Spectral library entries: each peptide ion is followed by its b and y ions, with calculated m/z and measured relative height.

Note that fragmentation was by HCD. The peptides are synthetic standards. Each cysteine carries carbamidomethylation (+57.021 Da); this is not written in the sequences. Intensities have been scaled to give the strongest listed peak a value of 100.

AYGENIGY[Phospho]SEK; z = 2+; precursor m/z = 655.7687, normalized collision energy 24
147.113 3 y1
235.108 31 b2
292.129 11 b3
363.187 9 y3
421.172 11 b4
445.686 1 y7^2
510.208 3 y8^2
535.215 6 b5
538.718 20 y9^2
606.217 7 y4
620.250 28 y10^2
648.299 14 b6
663.239 82 y5
776.323 20 y6
890.366 36 y7
948.350 2 b8
1019.408 9 y8
1076.430 100 y9

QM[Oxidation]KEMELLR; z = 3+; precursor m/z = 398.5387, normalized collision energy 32
175.119 59 y1
201.147 4 y3^2
288.203 71 y2
401.287 100 y3
459.758 4 y7^2
530.330 71 y4
661.370 25 y5
790.413 14 y6

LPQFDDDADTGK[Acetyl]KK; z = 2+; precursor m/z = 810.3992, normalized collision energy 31
147.113 3 y1
211.144 8 b2
275.208 10 y2
339.203 9 b3
445.313 2 y3
486.271 3 b4
502.335 8 y4
601.298 2 b5
603.382 29 y5
705.331 9 y12^2
716.325 3 b6
718.409 5 y6
753.857 100 y13^2
789.446 18 y7
831.352 2 b7
1017.416 7 b9
1019.500 16 y9
1134.527 27 y10
1281.596 57 y11
1409.654 11 y12
1506.707 3 y13

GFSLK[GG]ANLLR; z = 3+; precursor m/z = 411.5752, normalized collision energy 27
175.119 19 y1
201.147 1 y3^2
205.097 26 b2
288.203 37 y2
292.129 10 b3
401.287 34 y3
414.756 47 y6^2
471.298 19 y7^2
514.814 22 y8^2
515.330 58 y4
586.367 100 y5
647.351 3 b5
718.388 2 b6
828.505 42 y6
832.431 2 b7

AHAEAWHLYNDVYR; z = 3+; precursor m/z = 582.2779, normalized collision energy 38
175.119 36 y1
209.103 100 b2
280.140 15 b3
338.182 8 y2
402.183 11 b7^2
409.183 15 b4
437.251 43 y3
480.220 14 b5
540.257 16 b9^2
552.278 9 y4
597.278 1 b10^2
666.321 35 y5
668.825 2 y10^2
704.326 3 b12^2
733.347 2 y11^2
768.865 3 y12^2
803.358 3 b7
829.384 86 y6
942.468 65 y7
1079.527 25 y8
1265.606 3 y9
1336.643 2 y10

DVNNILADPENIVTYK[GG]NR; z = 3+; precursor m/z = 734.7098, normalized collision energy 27
175.119 8 y1
215.103 24 b2
289.162 17 y2
329.146 21 b3
347.685 2 y4^2
398.209 3 y5^2
443.188 57 b4
447.743 5 y6^2
531.300 22 y3
556.273 56 b5
669.357 11 b6
674.354 54 y10^2
694.363 35 y4
731.868 14 y11^2
740.394 8 b7
767.386 9 y12^2
795.411 100 y5
823.928 23 y13^2
855.421 8 b8
894.479 93 y6
937.492 4 y15^2
994.513 3 y16^2
1007.563 14 y7
1121.606 14 y8
1347.702 13 y10
1462.729 5 y11
1533.766 3 y12

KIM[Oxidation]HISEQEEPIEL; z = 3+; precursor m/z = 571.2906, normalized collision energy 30
132.102 59 y1
261.145 14 y2
389.222 4 b3
428.223 3 b7^2
471.281 5 y4
492.253 17 b8^2
526.281 4 b4
556.774 44 b9^2
621.295 100 b10^2
639.365 14 b5
669.822 65 b11^2
726.364 25 b12^2
790.885 9 b13^2
855.439 7 b7
983.498 7 b8
1112.541 5 b9
1241.583 15 b10

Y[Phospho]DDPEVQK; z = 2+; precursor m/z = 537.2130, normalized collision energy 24
147.113 30 y1
275.171 42 y2
300.671 1 y5^2
358.185 6 y6^2
359.064 44 b2
374.240 19 y3
474.091 15 b3
503.282 8 y4
571.144 3 b4
600.335 100 y5
700.186 13 b5
715.362 67 y6
799.255 33 b6
830.389 12 y7
927.313 16 b7

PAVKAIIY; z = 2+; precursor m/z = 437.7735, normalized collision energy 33
169.097 61 b2
182.081 94 y1
234.152 1 b5^2
268.166 33 b3
290.694 23 b6^2
295.165 24 y2
347.237 4 b7^2
396.261 33 b4
467.298 77 b5
580.382 100 b6
607.381 7 y5
693.466 21 b7
706.450 7 y6
777.487 8 y7

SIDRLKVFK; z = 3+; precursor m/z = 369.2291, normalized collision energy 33
147.113 100 y1
197.128 6 y3^2
201.123 20 b2
236.629 3 b4^2
294.181 91 y2
316.150 2 b3
357.219 11 b6^2
393.250 23 y3
395.769 26 y6^2
406.753 9 b7^2
453.282 99 y7^2
472.251 21 b4
509.824 30 y8^2
521.345 6 y4
634.429 3 y5
713.430 21 b6
812.499 2 b7

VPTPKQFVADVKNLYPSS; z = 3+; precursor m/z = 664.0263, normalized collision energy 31
106.050 6 y1
193.082 7 y2
197.128 9 b2
290.135 100 y3
298.176 9 b3
399.729 4 b7^2
449.263 3 b8^2
453.198 7 y4
484.782 1 b9^2
523.324 2 b5
542.295 5 b10^2
591.830 1 b11^2
651.382 2 b6
655.877 3 b12^2
712.898 5 b13^2
769.440 10 b14^2
798.451 6 b7
808.420 2 y7
850.972 16 b15^2
897.519 4 b8
968.556 3 b9
1022.515 1 y9
1083.583 6 b10
1093.552 2 y10
1182.652 6 b11

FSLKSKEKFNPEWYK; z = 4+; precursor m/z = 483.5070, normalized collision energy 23
147.113 5 y1
235.108 7 b2
310.176 3 y2
346.211 1 b6^2
361.679 17 y5^2
436.243 2 b11^3
479.258 65 b12^3
485.914 1 y11^3
496.255 17 y3
528.612 4 y12^3
541.284 3 b13^3
548.313 3 b9^2
566.307 42 y13^3
595.317 100 y14^3
605.335 13 b10^2
620.803 2 y9^2
625.298 1 y4
718.383 3 b12^2
722.351 6 y5
728.367 3 y11^2
792.414 2 y12^2
811.422 2 b13^2

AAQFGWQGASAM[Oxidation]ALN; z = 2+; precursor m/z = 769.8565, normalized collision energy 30
133.061 100 y1
143.081 16 b2
159.095 15 imm(W)
246.145 67 y2
271.140 75 b3
317.182 15 y3
418.208 34 b4
464.217 18 y4
475.230 26 b5
535.254 8 y5
661.309 58 b6
750.345 14 y8
789.368 43 b7
846.389 16 b8
878.404 9 y9
917.426 32 b9
1004.458 11 b10
1075.496 26 b11
1121.504 8 y11
1222.531 17 b12
1293.568 30 b13